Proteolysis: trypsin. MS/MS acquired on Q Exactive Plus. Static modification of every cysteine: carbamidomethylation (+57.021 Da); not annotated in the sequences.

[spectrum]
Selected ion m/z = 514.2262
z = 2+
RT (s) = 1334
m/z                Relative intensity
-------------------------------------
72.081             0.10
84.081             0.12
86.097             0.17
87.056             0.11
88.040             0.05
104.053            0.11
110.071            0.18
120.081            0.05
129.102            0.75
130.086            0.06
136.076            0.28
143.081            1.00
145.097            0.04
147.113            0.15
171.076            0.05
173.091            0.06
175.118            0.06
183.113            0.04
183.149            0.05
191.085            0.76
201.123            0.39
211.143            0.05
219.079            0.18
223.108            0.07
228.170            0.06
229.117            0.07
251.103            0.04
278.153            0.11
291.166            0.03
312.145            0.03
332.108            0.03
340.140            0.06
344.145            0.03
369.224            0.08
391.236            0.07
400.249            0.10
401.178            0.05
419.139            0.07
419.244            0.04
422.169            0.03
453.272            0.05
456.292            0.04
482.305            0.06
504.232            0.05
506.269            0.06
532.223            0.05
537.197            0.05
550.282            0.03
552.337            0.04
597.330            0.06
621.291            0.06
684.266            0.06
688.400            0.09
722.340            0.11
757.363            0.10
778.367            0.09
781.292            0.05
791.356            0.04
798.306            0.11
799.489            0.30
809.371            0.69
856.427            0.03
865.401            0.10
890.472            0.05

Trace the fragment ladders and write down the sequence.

With m/z 514.2262 and charge 2+, the precursor has a neutral mass of 1026.438 Da.

y series, reading in from the C-terminus, initial value water plus a proton (19.018):
y1 147.113: +128.095 = K
y2 278.153: +131.040 = M
y3 391.236: +113.083 = L/I
y4 506.269: +115.033 = D
y5 621.291: +115.022 = D
y6 722.340: +101.049 = T
y7 809.371: +87.031 = S
How far from the last y ion to MH+? 218.07 = tentatively A + M(+15.99), or M + S, order unknown

These steps get as far as {218.07}STDDLMK, leaving the gaps open. Mass does not tell L from I, so L stands for either.

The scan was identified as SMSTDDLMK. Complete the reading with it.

SM weighs 218.073, for the gap of 218.07.
Whole peptide: calculated 1026.436 Da, measured 1026.438.

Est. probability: 0.99
Annotated peaks:
  84.081 immonium K-NH3
  86.097 immonium L/I
  88.040 immonium D
  104.053 immonium M
  129.102 y1-H2O
  130.086 y1-NH3
  147.113 y1
  191.085 a2
  219.079 b2
  278.153 y2
  332.108 internal-TDD
  344.145 internal-DDL
  391.236 y3
  419.139 internal-STDD
  506.269 y4
  621.291 y5
  722.340 y6
  791.356 y7-H2O
  809.371 y7